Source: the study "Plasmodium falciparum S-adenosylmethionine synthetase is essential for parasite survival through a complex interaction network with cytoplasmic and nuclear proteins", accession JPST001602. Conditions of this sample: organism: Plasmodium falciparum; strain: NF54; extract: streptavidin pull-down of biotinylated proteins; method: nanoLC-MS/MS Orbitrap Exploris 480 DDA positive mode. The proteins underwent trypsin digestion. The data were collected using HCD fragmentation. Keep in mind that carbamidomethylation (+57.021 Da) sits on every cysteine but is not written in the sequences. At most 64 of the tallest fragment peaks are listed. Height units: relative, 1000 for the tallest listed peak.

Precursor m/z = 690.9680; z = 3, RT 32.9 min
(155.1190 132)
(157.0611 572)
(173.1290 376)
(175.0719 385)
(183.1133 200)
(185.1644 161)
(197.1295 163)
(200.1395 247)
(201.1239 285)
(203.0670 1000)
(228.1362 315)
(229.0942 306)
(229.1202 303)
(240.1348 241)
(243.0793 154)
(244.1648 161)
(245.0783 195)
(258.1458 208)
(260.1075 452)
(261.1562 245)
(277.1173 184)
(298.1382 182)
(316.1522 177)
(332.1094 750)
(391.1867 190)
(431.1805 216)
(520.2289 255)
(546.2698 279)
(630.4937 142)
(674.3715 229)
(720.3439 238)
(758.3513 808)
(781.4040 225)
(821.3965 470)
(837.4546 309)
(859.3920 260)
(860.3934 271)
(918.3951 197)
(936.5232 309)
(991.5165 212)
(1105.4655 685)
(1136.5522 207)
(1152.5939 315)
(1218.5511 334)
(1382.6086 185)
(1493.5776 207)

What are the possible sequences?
{"SDEVMQYIDMTPDHFDK": "secure"}

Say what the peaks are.
y4 = 546.2698, y6 = 758.3513, y7 = 859.3920, y9 = 1105.4655, y10 = 1218.5511, b2 = 203.0670, b3 = 332.1094, b4 = 431.1805, a2 = 175.0719, y7 isotope = 860.3934

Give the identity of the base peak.
m/z 203.0670, ion b2, the first 2 residues (SD), charge 1+.

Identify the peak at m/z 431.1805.
m/z 431.1805, ion b4, the first 4 residues (SDEV), charge 1+.